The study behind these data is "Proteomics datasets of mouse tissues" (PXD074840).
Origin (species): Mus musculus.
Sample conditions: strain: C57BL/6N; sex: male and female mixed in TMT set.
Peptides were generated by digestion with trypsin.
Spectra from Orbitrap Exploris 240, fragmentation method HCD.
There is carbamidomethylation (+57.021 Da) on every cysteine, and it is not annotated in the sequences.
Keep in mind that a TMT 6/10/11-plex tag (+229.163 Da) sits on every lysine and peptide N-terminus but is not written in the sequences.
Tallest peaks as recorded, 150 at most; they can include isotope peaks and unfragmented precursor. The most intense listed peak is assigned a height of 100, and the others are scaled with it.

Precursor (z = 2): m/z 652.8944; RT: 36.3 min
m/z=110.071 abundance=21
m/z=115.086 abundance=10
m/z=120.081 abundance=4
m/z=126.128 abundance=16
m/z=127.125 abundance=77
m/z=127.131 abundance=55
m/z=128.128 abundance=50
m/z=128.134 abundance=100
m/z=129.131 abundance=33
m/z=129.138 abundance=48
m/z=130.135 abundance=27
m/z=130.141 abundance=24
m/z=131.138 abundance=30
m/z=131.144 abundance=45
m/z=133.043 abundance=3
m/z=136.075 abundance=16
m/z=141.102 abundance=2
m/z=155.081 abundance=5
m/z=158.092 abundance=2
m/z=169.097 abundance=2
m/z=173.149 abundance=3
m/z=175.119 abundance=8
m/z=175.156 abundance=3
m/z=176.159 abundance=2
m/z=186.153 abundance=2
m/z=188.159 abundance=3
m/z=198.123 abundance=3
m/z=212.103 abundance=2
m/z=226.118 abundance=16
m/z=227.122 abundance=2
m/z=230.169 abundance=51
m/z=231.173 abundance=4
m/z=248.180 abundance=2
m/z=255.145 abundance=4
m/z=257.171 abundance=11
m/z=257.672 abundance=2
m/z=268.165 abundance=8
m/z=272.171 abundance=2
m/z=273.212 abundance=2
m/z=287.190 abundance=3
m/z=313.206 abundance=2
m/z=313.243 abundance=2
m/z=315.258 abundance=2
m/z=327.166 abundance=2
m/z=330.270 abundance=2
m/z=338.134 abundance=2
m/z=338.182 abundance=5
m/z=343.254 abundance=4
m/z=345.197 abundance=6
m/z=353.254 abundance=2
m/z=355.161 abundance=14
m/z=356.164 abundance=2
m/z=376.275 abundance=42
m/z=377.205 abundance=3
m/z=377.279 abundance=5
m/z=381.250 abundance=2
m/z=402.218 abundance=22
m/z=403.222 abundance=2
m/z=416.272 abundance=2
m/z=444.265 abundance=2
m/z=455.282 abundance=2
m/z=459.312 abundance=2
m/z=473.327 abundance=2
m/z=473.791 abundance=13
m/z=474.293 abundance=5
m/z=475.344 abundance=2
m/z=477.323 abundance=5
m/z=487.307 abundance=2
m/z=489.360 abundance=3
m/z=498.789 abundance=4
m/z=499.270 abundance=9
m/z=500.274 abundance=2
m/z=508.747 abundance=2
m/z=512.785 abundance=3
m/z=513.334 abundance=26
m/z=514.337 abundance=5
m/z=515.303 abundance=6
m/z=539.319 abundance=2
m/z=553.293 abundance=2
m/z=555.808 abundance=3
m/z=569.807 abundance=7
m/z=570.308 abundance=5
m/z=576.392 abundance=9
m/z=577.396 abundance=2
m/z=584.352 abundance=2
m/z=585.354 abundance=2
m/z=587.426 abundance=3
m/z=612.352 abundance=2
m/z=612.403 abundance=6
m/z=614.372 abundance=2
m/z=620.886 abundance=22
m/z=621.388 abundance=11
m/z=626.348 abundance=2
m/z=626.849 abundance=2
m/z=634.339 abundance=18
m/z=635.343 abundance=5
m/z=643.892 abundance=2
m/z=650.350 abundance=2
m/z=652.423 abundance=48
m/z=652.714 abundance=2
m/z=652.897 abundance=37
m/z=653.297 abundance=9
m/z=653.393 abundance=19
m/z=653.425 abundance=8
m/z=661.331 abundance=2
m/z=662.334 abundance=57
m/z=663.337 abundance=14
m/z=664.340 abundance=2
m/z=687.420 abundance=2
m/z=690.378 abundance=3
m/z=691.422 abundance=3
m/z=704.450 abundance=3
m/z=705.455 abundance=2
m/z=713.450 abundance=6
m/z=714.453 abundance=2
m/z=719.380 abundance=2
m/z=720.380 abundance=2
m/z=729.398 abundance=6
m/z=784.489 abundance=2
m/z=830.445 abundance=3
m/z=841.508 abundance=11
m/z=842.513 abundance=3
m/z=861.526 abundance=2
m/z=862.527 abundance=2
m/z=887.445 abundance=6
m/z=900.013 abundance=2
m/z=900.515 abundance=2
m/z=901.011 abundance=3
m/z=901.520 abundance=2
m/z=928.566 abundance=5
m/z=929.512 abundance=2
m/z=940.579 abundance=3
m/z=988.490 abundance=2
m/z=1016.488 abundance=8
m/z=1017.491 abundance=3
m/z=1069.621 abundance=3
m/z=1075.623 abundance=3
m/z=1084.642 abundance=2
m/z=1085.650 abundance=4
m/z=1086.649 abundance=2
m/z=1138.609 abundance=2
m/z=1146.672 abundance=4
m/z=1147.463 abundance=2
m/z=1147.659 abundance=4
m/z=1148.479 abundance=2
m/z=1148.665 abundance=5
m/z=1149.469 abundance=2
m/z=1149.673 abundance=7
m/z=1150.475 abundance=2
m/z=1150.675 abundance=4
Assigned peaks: 376.275 y1 +K, 475.344 y2 +V, 576.392 y3 +T, 691.422 y4 +D, 861.526 y6 +AV, 345.197 b1 +D, 444.265 b2 +V, 515.303 b3 +A, 614.372 b4 +V, 729.398 b5 +D, 830.445 b6 +T, 929.512 b7 +V, 416.272 a2, 487.307 a3, 901.520 a7, 643.892 precursor-H2O++, 652.897 precursor++, 230.169 tag ion, 126.128 tag reporter, 127.125 tag reporter, 127.131 tag reporter, 128.128 tag reporter, 128.134 tag reporter, 129.131 tag reporter, 129.138 tag reporter, 130.135 tag reporter, 130.141 tag reporter, 131.138 tag reporter, 131.144 tag reporter, 231.173 tag ion iso1, 377.279 y1 iso1, 577.396 y3 iso1, 653.393 precursor++ iso1, 862.527 y6 iso1
Interpretation: DVAVDTVK (prob. 90%)
Modifications: only the fixed ones; Theoretical neutral mass: 1303.7753 Da; Error: -0.8 ppm; Intensity explained: 52%; Bond coverage: 7 of 7; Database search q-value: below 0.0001; From protein: Synaptojanin-1 (Synj1, Q8CHC4); Position in protein: 652-659; Observed mass: 1303.774 Da